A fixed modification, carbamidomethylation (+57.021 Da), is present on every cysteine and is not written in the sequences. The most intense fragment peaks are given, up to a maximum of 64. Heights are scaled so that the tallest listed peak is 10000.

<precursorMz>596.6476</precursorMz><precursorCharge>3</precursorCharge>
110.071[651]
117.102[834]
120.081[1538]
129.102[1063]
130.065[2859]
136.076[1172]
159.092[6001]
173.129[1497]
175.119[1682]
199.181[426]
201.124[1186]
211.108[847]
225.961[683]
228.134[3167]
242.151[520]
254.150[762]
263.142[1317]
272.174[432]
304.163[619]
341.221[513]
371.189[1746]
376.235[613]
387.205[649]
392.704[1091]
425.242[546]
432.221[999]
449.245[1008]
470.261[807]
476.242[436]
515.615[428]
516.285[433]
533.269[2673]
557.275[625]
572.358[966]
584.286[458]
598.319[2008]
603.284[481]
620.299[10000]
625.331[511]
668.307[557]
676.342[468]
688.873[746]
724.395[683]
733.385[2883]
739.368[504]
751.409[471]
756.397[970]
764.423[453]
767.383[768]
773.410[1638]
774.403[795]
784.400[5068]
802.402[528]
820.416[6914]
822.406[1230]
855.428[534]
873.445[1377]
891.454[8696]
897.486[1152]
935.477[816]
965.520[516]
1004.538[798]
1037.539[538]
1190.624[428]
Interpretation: VQLEQWLASLSTQER - 0.99
PTMs: none
Elemental formula: C78H126N22O26
Calculated mass: 1786.9214 Da
Error: -0.2 ppm
Share of listed intensity explained: 66%
Backbone bonds with an ion: 13 of 14
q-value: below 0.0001
Neutral mass: 1786.921 Da
Peak labels: y(5)+ (620.299), y(8)+ (891.454), y(7)+ (820.416), immonium W (159.092), b(6)+ (784.400), b(2)+ (228.134), y(6)+ (733.385), y(4)+ (533.269), b(5)+ (598.319), y(1)+ (175.119), internal-SL-CO (173.129), y(8)-H2O+ (873.445), internal-SL (201.124), b(7)+ (897.486), y(3)+ (432.221), b(2)-NH3+ (211.108), b(4)+ (470.261), y(9)+ (1004.538), internal-LEQW (557.275), y(2)+ (304.163), b(9)-H2O+ (1037.539), y(7)-H2O+ (802.402), internal-QL (242.151), b(3)+ (341.221), y(10)+ (1190.624)

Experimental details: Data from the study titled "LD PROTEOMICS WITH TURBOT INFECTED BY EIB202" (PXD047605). Origin (species): Scophthalmus maximus. Sample conditions: material: liver lipid droplets; time: 48 hours post-injection; treatment: PBS injection (control). The protein sample was treated with trypsin for digestion. Instrument = Q Exactive HF; fragmentation = HCD.